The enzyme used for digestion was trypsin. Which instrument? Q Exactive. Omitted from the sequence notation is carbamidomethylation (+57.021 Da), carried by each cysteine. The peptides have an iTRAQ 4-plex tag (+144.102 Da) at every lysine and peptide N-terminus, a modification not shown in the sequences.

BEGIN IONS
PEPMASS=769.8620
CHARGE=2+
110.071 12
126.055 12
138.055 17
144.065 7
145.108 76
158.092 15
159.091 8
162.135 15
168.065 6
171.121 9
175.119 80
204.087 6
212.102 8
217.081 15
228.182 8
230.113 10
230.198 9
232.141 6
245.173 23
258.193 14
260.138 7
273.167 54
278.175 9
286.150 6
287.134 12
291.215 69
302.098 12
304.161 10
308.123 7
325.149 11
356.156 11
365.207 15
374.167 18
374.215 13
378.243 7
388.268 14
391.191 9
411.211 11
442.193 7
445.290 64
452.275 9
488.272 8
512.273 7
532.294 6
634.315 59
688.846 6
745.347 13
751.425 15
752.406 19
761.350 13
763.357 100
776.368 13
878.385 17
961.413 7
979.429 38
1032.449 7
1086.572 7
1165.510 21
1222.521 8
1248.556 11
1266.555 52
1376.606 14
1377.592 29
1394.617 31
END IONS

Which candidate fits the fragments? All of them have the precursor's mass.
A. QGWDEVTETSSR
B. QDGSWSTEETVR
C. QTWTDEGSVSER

Pick C, QTWTDEGSVSER.

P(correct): 0.99
Fragment matches: cleaved tag 145.108, y1-NH3 158.092, imm. W 159.091, y1 175.119, internal TD 217.081, a1 245.173, b1 273.167, y2-H2O 286.150, y2-NH3 287.134, internal DEG 302.098, y2 304.161, y3-NH3 374.167, b2 374.215, y3 391.191, a3 532.294, y6 634.315, y7-H2O 745.347, precursor-NH3++ 761.350, y7 763.357, b5 776.368, y8 878.385, y9-H2O 961.413, y9 979.429, y10 1165.510, y11-H2O 1248.556, y11 1266.555